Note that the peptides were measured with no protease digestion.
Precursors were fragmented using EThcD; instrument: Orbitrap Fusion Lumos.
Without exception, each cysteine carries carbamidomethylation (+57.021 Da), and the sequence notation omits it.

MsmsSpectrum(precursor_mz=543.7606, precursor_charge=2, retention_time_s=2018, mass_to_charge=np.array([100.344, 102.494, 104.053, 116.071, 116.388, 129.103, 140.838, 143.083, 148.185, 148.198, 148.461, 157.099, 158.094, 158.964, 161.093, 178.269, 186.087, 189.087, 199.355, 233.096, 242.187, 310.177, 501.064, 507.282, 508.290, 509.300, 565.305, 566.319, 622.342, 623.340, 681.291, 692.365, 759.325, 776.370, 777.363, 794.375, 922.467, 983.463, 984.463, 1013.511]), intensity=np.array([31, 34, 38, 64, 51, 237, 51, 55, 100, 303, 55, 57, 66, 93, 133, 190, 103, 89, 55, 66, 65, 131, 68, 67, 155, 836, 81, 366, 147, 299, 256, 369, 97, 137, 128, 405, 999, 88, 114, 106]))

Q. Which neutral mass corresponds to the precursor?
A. The calculation (m/z − 1.00728) × 2 returns 1085.507 Da.

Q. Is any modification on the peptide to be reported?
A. Nope.

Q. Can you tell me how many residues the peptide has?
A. 10 residues.

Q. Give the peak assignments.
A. 310.177 = y2, 508.290 = z4, 565.305 = z5, 983.463 = z9, 189.087 = b2, 681.291 = c7, 794.375 = c8, 922.467 = c9, 507.282 = y4-NH3, 509.300 = z4+H, 566.319 = z5+H, 623.340 = z6+H, 759.325 = b8-H2O, 161.093 = a2, 104.053 = imm. M

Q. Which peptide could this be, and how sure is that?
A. STMEGGTLKY
Probability: 0.99
Lower-ranked matches: nothing close

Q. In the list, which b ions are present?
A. b2.

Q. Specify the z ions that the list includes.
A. z4, z5 and z9.

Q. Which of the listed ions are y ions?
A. y2.

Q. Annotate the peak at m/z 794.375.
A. Identity of m/z 794.375: c8 - the first 8 residues (STMEGGTL), charge 1+.